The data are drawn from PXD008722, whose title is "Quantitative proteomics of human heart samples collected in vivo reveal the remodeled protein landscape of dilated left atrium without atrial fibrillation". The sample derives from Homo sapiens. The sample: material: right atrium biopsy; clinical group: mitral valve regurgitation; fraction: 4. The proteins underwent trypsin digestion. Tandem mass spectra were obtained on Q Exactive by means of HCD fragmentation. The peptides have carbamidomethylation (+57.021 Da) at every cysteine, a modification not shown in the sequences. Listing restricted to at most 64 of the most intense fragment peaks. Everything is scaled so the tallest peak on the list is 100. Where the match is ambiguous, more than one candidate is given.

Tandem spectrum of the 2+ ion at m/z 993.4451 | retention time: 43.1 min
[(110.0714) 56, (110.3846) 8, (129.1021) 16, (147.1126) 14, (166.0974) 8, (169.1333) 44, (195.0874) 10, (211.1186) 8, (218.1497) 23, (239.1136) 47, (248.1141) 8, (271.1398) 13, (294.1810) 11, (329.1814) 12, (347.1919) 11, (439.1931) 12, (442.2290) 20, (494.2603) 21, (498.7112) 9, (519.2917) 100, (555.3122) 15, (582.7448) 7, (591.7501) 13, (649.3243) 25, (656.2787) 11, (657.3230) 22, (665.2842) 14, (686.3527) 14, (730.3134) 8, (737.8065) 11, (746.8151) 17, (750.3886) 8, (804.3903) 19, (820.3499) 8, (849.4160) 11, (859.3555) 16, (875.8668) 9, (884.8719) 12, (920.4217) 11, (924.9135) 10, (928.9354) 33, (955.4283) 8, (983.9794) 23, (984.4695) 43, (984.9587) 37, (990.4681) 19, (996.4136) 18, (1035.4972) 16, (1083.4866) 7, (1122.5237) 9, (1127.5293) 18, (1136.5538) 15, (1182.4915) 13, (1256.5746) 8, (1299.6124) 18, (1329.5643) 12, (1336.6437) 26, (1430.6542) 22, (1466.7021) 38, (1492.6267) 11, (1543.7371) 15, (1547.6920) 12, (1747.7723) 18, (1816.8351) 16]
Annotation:
  110.0714 imm(H)
  129.1021 y1-18
  147.1126 y1
  211.1186 a2
  218.1497 y2
  239.1136 b2
  329.1814 y3-18
  347.1919 y3
  439.1931 b4
  494.2603 y4
  498.7112 b8^2
  582.7448 b9-18^2
  591.7501 b9^2
  656.2787 b10-18^2
  657.3230 y5
  665.2842 b10^2
  730.3134 b6
  737.8065 b11-18^2
  746.8151 b11^2
  804.3903 y6
  820.3499 b12^2
  859.3555 b7
  875.8668 b13-18^2
  884.8719 b13^2
  924.9135 y14^2
  990.4681 y7
  996.4136 b8
  1127.5293 y8
  1182.4915 b9
  1256.5746 y9
  1329.5643 b10
  1492.6267 b11
  1547.6920 y11
  1747.7723 y13
Suggested sequence: HTAEYQEHWFYFEAK
Certainty: very high, 99%
Monoisotopic mass: 1984.8744 Da
Precursor mass error: +0.6 ppm
From protein: Inactive ADP-ribosyltransferase ARH2 (ADPRHL1, Q8NDY3)
Position in protein: 213-227